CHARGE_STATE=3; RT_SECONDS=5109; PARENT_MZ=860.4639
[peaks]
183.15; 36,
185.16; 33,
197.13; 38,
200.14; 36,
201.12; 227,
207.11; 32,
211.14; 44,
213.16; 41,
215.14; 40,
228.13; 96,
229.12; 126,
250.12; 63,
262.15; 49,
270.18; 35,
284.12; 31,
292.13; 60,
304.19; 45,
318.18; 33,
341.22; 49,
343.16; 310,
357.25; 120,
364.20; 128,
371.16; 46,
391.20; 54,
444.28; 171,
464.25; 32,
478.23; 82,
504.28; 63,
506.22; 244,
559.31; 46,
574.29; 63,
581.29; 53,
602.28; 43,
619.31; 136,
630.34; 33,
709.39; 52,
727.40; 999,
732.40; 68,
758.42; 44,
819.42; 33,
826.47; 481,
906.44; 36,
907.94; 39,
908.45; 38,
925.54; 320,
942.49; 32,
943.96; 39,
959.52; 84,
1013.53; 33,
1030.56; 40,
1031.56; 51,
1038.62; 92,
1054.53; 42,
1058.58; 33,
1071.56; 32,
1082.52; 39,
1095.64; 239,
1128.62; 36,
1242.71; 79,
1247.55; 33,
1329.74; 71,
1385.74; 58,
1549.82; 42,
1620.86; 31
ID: DLNYIINLAGYSFGLVVPADSPIK (0.99)
Modified residues: none
Elemental formula: C121H187N27O35
Matched intensity: 86%
From protein: UPF0065 protein in gbd 5'region (Q44018)
Position in protein: 119-142
Protein's organism: Cupriavidus necator
Neutral mass: 2578.370 Da
Assigned peaks: 357.25 y3+, 444.28 y4+, 559.31 y5+, 630.34 y6+, 727.40 y7+, 364.20 y7++, 826.47 y8+, 925.54 y9+, 1038.62 y10+, 1095.64 y11+, 1242.71 y12+, 1329.74 y13+, 1549.82 y15+, 1620.86 y16+, 229.12 b2+, 343.16 b3+, 506.22 b4+, 619.31 b5+, 732.40 b6+, 959.52 b8+, 1030.56 b9+, 709.39 y7-H2O+, 602.28 b5-NH3+, 942.49 b8-NH3+, 1013.53 b9-NH3+, 201.12 a2+, 478.23 a4+, 183.15 int(PI-CO), 185.16 int(LV-CO), 197.13 int(VP), 200.14 int(LN-CO), 211.14 int(PI), 213.16 int(LV), 228.13 int(LN), 270.18 int(GLV), 284.12 int(PAD), 292.13 int(AGY), 318.18 int(FGL), 341.22 int(IIN), 371.16 int(PADS), 391.20 int(LNY), 504.28 int(LNYI), 581.29 int(PADSPI), 1031.56 b9+ 13C

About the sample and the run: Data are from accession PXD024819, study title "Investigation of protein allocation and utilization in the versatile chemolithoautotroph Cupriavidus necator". Sample origin: Cupriavidus necator H16. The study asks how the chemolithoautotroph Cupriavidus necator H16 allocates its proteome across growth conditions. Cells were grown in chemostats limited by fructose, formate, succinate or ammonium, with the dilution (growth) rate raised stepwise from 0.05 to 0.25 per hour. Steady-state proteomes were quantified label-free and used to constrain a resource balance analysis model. Experimental condition: strain: H16 (DSM 428); genome: GCA_000009285.2; material: whole cells; setting: chemostat steady state; medium: minimal medium, ammonium limitation (fructose carbon source); dilution rate: 0.25 per hour. Cleaved with trypsin. The fragmentation method was HCD, and the measurements were made on Q Exactive HF.